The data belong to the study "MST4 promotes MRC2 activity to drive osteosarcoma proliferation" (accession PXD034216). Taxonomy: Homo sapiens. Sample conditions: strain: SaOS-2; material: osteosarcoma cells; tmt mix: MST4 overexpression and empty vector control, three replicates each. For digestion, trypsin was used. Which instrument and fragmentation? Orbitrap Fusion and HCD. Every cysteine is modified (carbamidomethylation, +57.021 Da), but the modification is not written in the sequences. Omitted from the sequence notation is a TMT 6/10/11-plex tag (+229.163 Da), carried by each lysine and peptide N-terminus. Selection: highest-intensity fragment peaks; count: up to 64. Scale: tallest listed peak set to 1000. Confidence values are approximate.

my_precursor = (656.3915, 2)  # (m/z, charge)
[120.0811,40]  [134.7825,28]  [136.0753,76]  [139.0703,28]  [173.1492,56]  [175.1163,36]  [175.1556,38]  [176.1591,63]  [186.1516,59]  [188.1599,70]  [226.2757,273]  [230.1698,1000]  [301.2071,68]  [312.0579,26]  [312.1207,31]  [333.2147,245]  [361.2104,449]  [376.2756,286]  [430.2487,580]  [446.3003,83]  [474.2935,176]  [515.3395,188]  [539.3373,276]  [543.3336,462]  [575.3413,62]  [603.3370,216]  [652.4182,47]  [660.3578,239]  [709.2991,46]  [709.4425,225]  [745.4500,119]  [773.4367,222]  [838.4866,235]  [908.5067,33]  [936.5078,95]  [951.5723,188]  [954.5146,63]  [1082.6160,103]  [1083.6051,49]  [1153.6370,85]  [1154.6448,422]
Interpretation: MIEGLYK
Confidence: 99%
Theoretical neutral mass: 1310.7674 Da; Precursor mass error: +0.8 ppm; Backbone bonds with an ion: 6 of 6; Precursor neutral mass: 1310.768 Da; Order not fixed by the main ion series: none
Marked peaks: 230.1698: intact tag, 361.2104: b1, 376.2756: y1, 539.3373: y2, 333.2147: a1, 660.3578: b4, 838.4866: y5, 709.4425: y4, 773.4367: b5, 603.3370: b3, 951.5723: y6, 474.2935: b2, 745.4500: a5, 936.5078: b6, 446.3003: a2, 136.0753: imm(Y), 575.3413: a3, 652.4182: y3, 908.5067: a6